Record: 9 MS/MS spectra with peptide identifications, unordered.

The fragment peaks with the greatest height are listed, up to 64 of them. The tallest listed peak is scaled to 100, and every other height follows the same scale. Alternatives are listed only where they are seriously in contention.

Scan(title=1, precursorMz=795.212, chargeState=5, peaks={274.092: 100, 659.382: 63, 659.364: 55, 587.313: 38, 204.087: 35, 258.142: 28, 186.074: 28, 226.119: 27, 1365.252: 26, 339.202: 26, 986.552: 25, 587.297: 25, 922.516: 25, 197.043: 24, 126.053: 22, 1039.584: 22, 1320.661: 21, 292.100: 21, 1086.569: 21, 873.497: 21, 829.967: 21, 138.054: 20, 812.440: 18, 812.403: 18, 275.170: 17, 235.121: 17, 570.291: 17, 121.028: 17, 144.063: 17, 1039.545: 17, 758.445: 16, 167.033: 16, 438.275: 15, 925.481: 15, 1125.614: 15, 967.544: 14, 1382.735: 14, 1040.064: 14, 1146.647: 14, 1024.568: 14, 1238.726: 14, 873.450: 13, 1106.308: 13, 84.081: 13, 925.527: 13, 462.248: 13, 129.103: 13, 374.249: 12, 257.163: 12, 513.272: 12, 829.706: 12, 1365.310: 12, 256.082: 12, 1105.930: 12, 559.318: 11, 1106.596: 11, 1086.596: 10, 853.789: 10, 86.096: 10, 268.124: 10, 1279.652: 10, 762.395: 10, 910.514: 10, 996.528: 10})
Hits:
#1 KTDELPQLVTLPHPNLHGPEILDVPSTVQK and O-linked sugar of composition HexNAc1Hex1NeuAc1 (+656.228 Da), position not fixed by the fragments (strong)
Neutral mass: 3971.024 Da
Peak annotations: y2 (275.17) | y6 (659.36) | y7 (758.45) | y8 (873.45) | y9 (986.55) | y13 (1382.74) | y17++ (922.52) | y19++ (1039.55) | y25++ (1365.25) | y25+++ (910.51) | b5 (587.30) | b7 (812.40) | b8 (925.48) | b9 (1024.57) | b10 (1125.61) | b17++ (967.54) | y1-H2O (129.10) | y2-NH3 (258.14) | b12-H2O++ (659.38) | oxonium HexNAc fragment (138.05) | oxonium HexNAc fragment (144.06) | oxonium HexNAc-H2O (186.07) | oxonium HexNAc (204.09) | oxonium NeuAc-H2O (274.09) | oxonium NeuAc (292.10) | Y0++++ (829.71) | Y0+++ (1105.93) | internal-PQ (226.12) | internal-PH (235.12) | internal-LPQ (339.20) | internal-HPNL (462.25) | Imm-K-NH3 (84.08) | Imm-L/I (86.10)

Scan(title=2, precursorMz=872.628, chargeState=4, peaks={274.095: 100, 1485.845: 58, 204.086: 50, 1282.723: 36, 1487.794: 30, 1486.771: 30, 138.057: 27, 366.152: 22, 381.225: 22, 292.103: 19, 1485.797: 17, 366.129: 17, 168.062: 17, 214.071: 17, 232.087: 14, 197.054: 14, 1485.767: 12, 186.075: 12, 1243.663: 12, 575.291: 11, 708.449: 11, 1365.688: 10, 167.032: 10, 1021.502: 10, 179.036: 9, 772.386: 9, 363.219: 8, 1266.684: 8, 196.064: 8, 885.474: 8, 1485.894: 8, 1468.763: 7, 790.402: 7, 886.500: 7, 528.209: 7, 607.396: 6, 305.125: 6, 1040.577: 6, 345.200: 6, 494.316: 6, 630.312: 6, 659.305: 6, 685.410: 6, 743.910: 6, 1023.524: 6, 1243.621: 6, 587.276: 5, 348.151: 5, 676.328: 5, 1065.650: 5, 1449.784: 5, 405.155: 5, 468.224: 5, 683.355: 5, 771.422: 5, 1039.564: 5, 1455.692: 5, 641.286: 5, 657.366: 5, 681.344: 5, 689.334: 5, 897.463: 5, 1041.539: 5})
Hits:
#1 AEFN(HexNAc4Hex5NeuAc2)ITLIHPK (strong)
Chemical formula: C144H231N21O77
Protein: Aminopeptidase N (ANPEP, P15144)
Neutral mass: 3486.483 Da
Peak annotations: y3 (381.23) | y4 (494.32) | y5 (607.40) | y6 (708.45) | b3 (348.15) | b5 (575.29) | b6 (676.33) | b9 (1039.56) | y3-H2O (363.22) | b6-NH3 (659.31) | b7-NH3 (772.39) | b8-NH3 (885.47) | oxonium HexNAc fragment (138.06) | oxonium HexNAc-H2O (186.08) | oxonium HexNAc (204.09) | oxonium NeuAc-H2O (274.10) | oxonium NeuAc (292.10) | Y0 (1282.72) | Y1 (1485.80)

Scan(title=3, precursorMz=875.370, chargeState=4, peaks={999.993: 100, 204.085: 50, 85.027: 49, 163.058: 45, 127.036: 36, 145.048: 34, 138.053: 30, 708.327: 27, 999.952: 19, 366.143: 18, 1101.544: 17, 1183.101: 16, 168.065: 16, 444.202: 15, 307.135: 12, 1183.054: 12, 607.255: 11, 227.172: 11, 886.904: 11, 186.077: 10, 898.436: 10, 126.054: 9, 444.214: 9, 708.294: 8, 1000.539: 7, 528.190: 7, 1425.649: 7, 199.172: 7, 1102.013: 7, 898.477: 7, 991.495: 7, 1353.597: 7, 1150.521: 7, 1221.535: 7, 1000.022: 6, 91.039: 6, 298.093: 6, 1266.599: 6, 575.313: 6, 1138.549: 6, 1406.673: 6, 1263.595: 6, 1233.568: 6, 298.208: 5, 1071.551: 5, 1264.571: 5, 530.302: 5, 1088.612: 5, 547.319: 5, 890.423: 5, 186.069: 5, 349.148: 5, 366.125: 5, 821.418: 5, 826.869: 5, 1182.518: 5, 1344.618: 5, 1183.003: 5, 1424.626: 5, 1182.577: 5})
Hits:
#1 LLANYASQN(HexNAc2Hex8)ITYHC(cam)K (strong)
Chemical formula: C143H228N24O74S
Protein: Collagen alpha-2(I) chain (COL1A2, P08123)
Neutral mass: 3497.451 Da
Peak annotations: y3 (444.20) | y4 (607.26) | y9 (1150.52) | b2 (227.17) | b3 (298.21) | b5 (575.31) | b10-NH3 (1071.55) | a5 (547.32) | oxonium HexNAc fragment (138.05) | oxonium HexNAc-2H2O (168.07) | oxonium HexNAc-H2O (186.08) | oxonium HexNAc (204.09) | oxonium HexHexNAc (366.14) | oxonium Hex2HexNAc (528.19) | Y0++ (898.44) | Y1++ (999.99) | Y4++ (1263.60) | Y5++ (1344.62) | internal-HC(cam) (298.09) | internal-ANY (349.15)

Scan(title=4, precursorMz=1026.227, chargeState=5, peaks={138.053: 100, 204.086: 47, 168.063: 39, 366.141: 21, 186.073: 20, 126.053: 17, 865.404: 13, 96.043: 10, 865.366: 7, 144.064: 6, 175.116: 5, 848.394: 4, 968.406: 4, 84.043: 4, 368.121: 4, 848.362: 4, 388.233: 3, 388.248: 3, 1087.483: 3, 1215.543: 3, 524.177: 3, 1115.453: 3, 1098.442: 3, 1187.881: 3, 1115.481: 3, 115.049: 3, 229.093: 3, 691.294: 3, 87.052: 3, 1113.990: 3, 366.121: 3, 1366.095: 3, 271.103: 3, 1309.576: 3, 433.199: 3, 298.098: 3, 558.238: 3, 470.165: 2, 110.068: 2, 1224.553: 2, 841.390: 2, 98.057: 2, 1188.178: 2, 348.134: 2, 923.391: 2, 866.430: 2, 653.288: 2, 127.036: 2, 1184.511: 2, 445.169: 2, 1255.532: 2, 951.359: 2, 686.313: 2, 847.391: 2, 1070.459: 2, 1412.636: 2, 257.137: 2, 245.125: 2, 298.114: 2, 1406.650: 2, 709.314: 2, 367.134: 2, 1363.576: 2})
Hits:
#1 GGNSNGALC(cam)HFPFLYNNHNYTDC(cam)TSEGRR, glycosylated (about 1769 Da of glycan, composition uncertain) (strong)
Neutral mass: 5126.099 Da
Peak annotations: y1 (175.12) | y3 (388.25) | y7 (865.40) | y7++ (433.20) | b2 (115.05) | b3 (229.09) | b10 (968.41) | b11 (1115.48) | b11++ (558.24) | y7-H2O (847.39) | y7-NH3 (848.36) | y18-NH3++ (1113.99) | y20-H2O++ (1255.53) | b4-H2O (298.11) | b6-NH3 (470.17) | b8-H2O (653.29) | b10-NH3 (951.36) | b11-NH3 (1098.44) | oxonium HexNAc fragment (138.05) | oxonium HexNAc fragment (144.06) | oxonium HexNAc-2H2O (168.06) | oxonium HexNAc-H2O (186.07) | oxonium HexNAc (204.09) | oxonium HexHexNAc (366.14) | Y3+++ (1309.58) | Y4+++ (1363.58) | internal-C(cam)H (298.10) | internal-C(cam)HF (445.17) | Imm-E-H2O (84.04) | Imm-H (110.07)

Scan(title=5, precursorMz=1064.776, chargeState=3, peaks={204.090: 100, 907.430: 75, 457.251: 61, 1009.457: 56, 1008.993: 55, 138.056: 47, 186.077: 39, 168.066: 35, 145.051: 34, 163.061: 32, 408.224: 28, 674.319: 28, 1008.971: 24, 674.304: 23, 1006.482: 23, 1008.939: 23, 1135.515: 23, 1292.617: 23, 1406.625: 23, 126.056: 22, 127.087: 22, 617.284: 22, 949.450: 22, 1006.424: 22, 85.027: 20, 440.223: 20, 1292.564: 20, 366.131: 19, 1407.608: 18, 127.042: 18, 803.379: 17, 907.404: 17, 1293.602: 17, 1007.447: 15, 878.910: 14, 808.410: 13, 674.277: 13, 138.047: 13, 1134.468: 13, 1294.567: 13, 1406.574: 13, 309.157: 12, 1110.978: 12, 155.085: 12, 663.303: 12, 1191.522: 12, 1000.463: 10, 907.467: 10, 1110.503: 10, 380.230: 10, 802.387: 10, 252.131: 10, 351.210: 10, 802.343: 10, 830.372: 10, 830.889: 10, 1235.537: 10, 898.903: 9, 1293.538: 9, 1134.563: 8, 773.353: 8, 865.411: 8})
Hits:
#1 GPPGVN(HexNAc2Hex6)GTQGFQGC(cam)PGQR (strong)
Chemical formula: C127H202N28O65S
Protein: Collagen alpha-3(VI) chain (COL6A3, P12111)
Neutral mass: 3191.306 Da
Peak annotations: y4 (457.25) | y5 (617.28) | y6 (674.30) | y8 (949.45) | y11 (1235.54) | y12 (1292.56) | y13 (1406.63) | y16++ (830.37) | y17++ (878.91) | b2 (155.09) | b3 (252.13) | b4 (309.16) | b5 (408.22) | b9 (808.41) | b10 (865.41) | y4-NH3 (440.22) | y15-NH3++ (773.35) | b8-NH3 (663.30) | a2 (127.09) | a5 (380.23) | oxonium HexNAc fragment (138.06) | oxonium HexNAc-2H2O (168.07) | oxonium HexNAc-H2O (186.08) | oxonium HexNAc (204.09) | Y0++ (907.43) | Y1++ (1008.97) | Y2++ (1110.50) | Y3++ (1191.52)

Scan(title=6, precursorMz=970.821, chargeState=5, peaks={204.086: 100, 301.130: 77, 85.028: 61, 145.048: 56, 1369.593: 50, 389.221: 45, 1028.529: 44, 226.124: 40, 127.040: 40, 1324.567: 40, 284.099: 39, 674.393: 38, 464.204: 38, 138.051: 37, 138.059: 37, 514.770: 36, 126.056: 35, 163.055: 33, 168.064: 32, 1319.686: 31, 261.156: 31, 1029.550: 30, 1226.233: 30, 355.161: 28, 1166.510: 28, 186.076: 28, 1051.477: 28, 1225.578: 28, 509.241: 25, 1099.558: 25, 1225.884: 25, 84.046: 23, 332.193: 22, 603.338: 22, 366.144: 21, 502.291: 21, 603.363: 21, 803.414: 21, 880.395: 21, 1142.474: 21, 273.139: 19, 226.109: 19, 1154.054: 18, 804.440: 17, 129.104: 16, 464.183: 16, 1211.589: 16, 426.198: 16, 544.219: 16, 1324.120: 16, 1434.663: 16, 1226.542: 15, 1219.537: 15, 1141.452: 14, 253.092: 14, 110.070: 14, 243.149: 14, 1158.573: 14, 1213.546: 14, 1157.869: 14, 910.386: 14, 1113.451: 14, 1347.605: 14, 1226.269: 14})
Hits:
#1 YHYN(HexNAc2Hex6)C(cam)SLLDGTQLFTSHDYGAPQEATLGANK (strong)
Chemical formula: C204H309N43O91S
Protein: Peptidyl-prolyl cis-trans isomerase FKBP10 (FKBP10, Q96AY3)
Neutral mass: 4849.069 Da
Peak annotations: y2 (261.16) | y3 (332.19) | y4 (389.22) | y5 (502.29) | y6 (603.34) | y7 (674.39) | y8 (803.41) | y10 (1028.53) | y10++ (514.77) | y11 (1099.56) | y14 (1434.66) | b2 (301.13) | b8 (1051.48) | b9 (1166.51) | b11 (1324.57) | y1-H2O (129.10) | b21-H2O++ (1213.55) | a2 (273.14) | oxonium HexNAc-2H2O (168.06) | oxonium HexNAc-H2O (186.08) | oxonium HexNAc (204.09) | oxonium HexHexNAc (366.14) | Y0+++ (1157.87) | Y1+++ (1225.58) | internal-HD (253.09) | internal-PQE (355.16) | internal-APQE (426.20) | Imm-E-H2O (84.05) | Imm-H (110.07)

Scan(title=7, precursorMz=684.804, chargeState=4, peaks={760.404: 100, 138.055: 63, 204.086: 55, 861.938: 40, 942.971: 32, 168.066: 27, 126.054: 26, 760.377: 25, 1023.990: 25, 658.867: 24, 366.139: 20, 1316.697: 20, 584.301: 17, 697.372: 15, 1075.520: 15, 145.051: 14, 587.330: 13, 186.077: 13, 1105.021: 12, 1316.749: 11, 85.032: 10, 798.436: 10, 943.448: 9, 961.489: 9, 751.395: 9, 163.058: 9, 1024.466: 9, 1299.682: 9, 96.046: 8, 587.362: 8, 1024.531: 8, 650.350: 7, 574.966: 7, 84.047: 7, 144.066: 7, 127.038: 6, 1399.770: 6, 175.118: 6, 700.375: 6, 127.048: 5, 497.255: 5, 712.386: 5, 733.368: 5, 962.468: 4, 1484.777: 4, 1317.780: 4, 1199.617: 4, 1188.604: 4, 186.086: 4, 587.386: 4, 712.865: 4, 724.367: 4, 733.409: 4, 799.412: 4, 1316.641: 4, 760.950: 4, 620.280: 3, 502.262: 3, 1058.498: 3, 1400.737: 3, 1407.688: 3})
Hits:
#1 KLN(HexNAc3Hex5)YTLSQGHR (strong)
Chemical formula: C111H182N22O57
Protein: Aminopeptidase N (ANPEP, P15144)
Neutral mass: 2735.187 Da
Peak annotations: y1 (175.12) | y4 (497.26) | y6 (697.37) | y8 (961.49) | y9 (1075.52) | y10 (1188.60) | y9-NH3 (1058.50) | b4-NH3 (502.26) | oxonium HexNAc fragment (138.06) | oxonium HexNAc fragment (144.07) | oxonium HexNAc-2H2O (168.07) | oxonium HexNAc-H2O (186.08) | oxonium HexNAc (204.09) | oxonium HexHexNAc (366.14) | Y2+++ (574.97) | Y1++ (760.40) | Y2++ (861.94) | Y3++ (942.97) | Y4++ (1023.99) | Y5++ (1105.02) | Y0 (1316.70) | internal-QG (186.09)

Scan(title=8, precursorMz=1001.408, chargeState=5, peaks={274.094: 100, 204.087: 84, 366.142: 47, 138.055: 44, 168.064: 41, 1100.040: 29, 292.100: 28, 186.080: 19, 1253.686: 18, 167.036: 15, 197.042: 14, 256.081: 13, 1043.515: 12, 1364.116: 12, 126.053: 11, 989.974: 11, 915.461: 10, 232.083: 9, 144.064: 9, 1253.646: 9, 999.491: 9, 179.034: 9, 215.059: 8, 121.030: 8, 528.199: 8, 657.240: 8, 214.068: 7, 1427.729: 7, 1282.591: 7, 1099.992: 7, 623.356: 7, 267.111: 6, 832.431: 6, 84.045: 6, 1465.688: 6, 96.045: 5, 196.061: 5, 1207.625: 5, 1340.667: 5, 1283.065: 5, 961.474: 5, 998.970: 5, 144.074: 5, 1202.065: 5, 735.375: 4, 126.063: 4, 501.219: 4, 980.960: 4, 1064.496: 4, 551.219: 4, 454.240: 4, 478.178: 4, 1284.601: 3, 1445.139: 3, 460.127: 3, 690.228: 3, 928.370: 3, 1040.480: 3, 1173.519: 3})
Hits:
#1 HENTSSSPIQYEFSLTR carrying about 3007 Da of N-glycan of unsettled composition (strong)
Neutral mass: 5002.004 Da
Peak annotations: y5 (623.36) | y7 (915.46) | y8 (1043.52) | y10 (1253.65) | y11 (1340.67) | y12 (1427.73) | b2 (267.11) | y6-NH3 (735.38) | b5-H2O (551.22) | oxonium HexNAc fragment (138.06) | oxonium HexNAc fragment (144.06) | oxonium HexNAc-2H2O (168.06) | oxonium HexNAc-H2O (186.08) | oxonium HexNAc (204.09) | oxonium NeuAc-H2O (274.09) | oxonium NeuAc (292.10) | oxonium HexHexNAc (366.14) | oxonium Hex2HexNAc (528.20) | oxonium HexHexNAcNeuAc (657.24) | Y1++ (1099.99) | Y3++ (1282.59) | Imm-E-H2O (84.05)

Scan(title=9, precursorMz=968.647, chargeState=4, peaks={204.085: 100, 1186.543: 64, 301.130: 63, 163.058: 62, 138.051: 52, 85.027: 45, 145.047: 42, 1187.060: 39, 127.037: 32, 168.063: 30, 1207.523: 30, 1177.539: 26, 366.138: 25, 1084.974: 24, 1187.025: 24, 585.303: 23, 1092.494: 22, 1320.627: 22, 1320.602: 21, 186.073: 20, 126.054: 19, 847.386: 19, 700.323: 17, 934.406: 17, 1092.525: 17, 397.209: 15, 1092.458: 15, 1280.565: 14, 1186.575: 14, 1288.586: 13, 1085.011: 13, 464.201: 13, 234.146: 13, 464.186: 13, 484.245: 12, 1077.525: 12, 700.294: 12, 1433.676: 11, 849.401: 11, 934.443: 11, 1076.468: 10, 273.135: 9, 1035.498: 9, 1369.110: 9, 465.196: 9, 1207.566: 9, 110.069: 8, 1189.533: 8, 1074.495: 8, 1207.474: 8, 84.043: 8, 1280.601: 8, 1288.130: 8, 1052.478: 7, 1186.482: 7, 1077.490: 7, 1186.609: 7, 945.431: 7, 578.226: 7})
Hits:
#1 YHYN(HexNAc2Hex8)GTLLDGTSFDTSYSK (strong)
Chemical formula: C161H243N25O84
Protein: Peptidyl-prolyl cis-trans isomerase FKBP10 (FKBP10, Q96AY3)
Neutral mass: 3870.559 Da
Peak annotations: y2 (234.15) | y3 (397.21) | y4 (484.25) | y6 (700.32) | y7 (847.39) | y8 (934.41) | y10 (1092.49) | y11 (1207.52) | y12 (1320.60) | y13 (1433.68) | b2 (301.13) | b3 (464.19) | b4 (578.23) | b7 (849.40) | b9 (1077.49) | y10-H2O (1074.50) | b8-NH3 (945.43) | a2 (273.14) | oxonium HexNAc-2H2O (168.06) | oxonium HexNAc-H2O (186.07) | oxonium HexNAc (204.09) | oxonium HexHexNAc (366.14) | Y0++ (1084.97) | Y1++ (1186.54) | Y3++ (1369.11) | Imm-H (110.07)

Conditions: The sample material stems from Homo sapiens. enzyme=trypsin. Data acquired on TripleTOF 5600.